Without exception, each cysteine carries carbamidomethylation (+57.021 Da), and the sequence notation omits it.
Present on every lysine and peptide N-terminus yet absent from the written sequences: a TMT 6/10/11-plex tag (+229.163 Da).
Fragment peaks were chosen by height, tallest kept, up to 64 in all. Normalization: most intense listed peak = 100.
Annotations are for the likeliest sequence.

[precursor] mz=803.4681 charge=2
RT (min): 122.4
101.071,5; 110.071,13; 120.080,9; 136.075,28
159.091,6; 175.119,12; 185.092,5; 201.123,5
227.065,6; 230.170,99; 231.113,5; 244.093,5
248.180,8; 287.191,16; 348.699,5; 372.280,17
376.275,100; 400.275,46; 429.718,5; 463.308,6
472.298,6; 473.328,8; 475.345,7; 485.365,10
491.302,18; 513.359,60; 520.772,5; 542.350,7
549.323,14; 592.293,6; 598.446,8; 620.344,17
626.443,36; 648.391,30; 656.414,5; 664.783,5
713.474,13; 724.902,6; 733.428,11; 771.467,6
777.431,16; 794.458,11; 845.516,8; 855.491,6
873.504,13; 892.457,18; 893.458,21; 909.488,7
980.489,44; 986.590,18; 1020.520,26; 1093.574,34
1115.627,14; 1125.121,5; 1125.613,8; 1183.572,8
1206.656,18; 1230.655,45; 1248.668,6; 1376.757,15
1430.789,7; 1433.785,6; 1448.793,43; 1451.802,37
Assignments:
m/z 376.28: y1+
m/z 491.30: y2+
m/z 620.34: y3+
m/z 733.43: y4+
m/z 893.46: y5+
m/z 980.49: y6+
m/z 1093.57: y7+
m/z 1206.66: y8+
m/z 287.19: b1+
m/z 400.28: b2+
m/z 513.36: b3+
m/z 626.44: b4+
m/z 713.47: b5+
m/z 873.50: b6+
m/z 986.59: b7+
m/z 1115.63: b8+
m/z 1230.66: b9+
m/z 855.49: b6-H2O+
m/z 372.28: a2+
m/z 485.37: a3+
m/z 598.45: a4+
m/z 845.52: a6+
m/z 794.46: precursor-H2O++
m/z 201.12: internal LS
m/z 230.17: cleaved tag
Peptide: GLLLSCIEDK
Posterior probability: 99%
Modified residues: only the fixed ones; Chemical formula: C65[13C]8H126N14[15N]2O21S; Calculated mass: 1604.9213 Da; Error: +0.2 ppm; Bond coverage: 9 of 9; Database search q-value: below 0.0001; From protein: 3-methyl-2-oxobutanoate dehydrogenase (2-methylpropanoyl-transferring) (BCKDHB, A0ABI7XGS7); Taxon: Felis catus; Residues whose order the peaks leave open: none

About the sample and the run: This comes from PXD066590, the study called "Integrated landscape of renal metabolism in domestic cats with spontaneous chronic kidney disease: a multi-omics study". Origin (species): Felis catus. Experimental condition: material: kidney medulla. Protein digestion was performed with trypsin. The instrument was Orbitrap Fusion Lumos.